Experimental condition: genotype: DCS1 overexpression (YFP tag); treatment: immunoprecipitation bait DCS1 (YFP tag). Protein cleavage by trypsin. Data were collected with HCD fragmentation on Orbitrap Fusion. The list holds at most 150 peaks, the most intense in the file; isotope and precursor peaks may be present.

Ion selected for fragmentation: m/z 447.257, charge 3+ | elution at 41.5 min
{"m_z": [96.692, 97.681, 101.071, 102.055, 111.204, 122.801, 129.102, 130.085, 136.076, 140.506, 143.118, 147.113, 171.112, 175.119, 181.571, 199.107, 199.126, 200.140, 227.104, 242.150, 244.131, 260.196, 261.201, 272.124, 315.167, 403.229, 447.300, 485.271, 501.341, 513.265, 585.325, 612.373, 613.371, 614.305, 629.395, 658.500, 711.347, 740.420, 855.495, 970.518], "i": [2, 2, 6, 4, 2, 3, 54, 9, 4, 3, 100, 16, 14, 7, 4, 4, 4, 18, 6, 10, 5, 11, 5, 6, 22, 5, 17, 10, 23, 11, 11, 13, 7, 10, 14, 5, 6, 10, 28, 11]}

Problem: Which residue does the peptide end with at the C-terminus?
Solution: K, that is, lysine.

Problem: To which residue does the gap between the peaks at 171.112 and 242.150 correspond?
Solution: Delta = 71.038; match: alanine (A) (residue mass 71.037).

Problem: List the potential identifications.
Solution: GLAKDPEQGALLK (high)

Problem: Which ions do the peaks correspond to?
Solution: imm Q 101.071, imm E 102.055, y1-H2O 129.102, y1-NH3 130.085, a2 143.118, y1 147.113, b2 171.112, int(PE-CO) 199.107, int(AK) 200.140, int(PE) 227.104, b3 242.150, int(KD) 244.131, y2 260.196, int(AKD) 315.167, b5 485.271, y5 501.341, y11^2+ 585.325, y6-NH3 612.373, y6-NH3 13C 613.371, y6 629.395, y7-H2O 740.420, y8 855.495, y9 970.518

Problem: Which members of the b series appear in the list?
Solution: b2, b3 and b5.

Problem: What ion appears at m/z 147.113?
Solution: mz=147.113; ion=y1; description=the last residue (K), charge 1+

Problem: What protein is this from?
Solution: Chlorophyll a-b binding protein CP26, chloroplastic (LHCB5, Q9XF89), residues 210 to 222; number of other genes with the same peptide: 2.

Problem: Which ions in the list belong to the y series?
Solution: y1, y2, y5, y6, y8, y9 and y11.